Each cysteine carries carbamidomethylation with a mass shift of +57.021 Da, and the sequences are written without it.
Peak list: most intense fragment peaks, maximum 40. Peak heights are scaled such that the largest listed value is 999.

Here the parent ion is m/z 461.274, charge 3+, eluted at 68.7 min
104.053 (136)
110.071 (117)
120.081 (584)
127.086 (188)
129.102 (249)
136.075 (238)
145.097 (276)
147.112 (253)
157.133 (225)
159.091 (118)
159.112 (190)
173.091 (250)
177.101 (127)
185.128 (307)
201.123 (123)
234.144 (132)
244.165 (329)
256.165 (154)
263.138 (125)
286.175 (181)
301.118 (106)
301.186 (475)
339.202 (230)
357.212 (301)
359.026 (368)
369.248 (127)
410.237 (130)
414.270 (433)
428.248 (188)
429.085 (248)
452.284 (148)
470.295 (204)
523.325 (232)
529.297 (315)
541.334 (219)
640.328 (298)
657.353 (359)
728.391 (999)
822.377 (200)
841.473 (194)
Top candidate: TALALAIAQDLGPK - 0.99
Calculated mass: 1380.7977 Da | Bond coverage: 12 of 13 | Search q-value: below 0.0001 | Source protein: RuvB-like helicase (LOC116289581, A0A6P8HIC3) | Protein positions: 77-90 | Measured neutral mass: 1380.800 Da | Order not fixed by the main ion series: T1-A2
Annotated peaks: 147.112: y(1); 244.165: y(2); 301.186: y(3); 414.270: y(4); 529.297: y(5); 657.353: y(6); 728.391: y(7); 841.473: y(8); 173.091: b(2); 286.175: b(3); 357.212: b(4); 470.295: b(5); 541.334: b(6); 129.102: y(1)-H2O; 640.328: y(6)-NH3; 339.202: b(4)-H2O; 452.284: b(5)-H2O; 523.325: b(6)-H2O; 145.097: a(2); 157.133: internal AL-CO; 185.128: internal AL; 256.165: internal ALA; 369.248: internal ALAL

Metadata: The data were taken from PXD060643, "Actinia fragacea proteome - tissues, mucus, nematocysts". This sample is of Actinia fragacea origin. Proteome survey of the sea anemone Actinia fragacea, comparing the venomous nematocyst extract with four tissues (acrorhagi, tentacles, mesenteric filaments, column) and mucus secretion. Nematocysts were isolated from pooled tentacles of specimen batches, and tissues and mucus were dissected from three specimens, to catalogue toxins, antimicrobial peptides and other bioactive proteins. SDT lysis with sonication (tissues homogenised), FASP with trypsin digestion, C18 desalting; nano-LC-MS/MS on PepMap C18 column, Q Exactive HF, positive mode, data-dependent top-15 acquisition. Experimental condition: material: nematocysts; extract: SDT buffer protein extract, trypsin digest. Proteins were proteolysed with trypsin. These spectra were measured on Q Exactive HF.